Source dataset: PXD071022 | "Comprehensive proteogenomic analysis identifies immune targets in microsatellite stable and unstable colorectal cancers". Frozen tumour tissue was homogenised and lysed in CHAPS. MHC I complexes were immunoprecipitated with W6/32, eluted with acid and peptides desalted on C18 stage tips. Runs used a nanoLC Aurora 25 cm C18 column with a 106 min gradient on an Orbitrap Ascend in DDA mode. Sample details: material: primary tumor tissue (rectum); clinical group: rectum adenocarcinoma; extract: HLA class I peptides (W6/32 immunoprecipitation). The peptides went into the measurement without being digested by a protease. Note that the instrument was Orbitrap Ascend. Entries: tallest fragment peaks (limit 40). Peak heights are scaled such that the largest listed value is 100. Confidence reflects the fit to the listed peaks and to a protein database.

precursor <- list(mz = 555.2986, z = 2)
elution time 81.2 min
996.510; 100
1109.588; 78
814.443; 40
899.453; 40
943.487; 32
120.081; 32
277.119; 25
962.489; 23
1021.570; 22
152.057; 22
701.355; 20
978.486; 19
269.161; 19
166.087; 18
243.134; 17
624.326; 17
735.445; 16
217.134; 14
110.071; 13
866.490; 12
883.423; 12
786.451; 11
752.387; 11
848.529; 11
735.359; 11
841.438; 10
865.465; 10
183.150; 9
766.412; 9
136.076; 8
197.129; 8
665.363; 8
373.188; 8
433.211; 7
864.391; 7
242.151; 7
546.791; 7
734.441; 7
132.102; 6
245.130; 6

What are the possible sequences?
LPFQFAHHL, secure, 99%

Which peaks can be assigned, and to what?
y1: 132.102
y2: 269.161
y5: 624.326
y6: 752.387
y7: 899.453
y8: 996.510
b7: 841.438
y6-NH3: 735.359
a2: 183.150
prec-NH3 2+: 546.791
prec: 1109.588
internal PFQ: 373.188
immonium H: 110.071
immonium F: 120.081

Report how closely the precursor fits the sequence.
Calculated m/z: 555.2982; error: +0.8 ppm.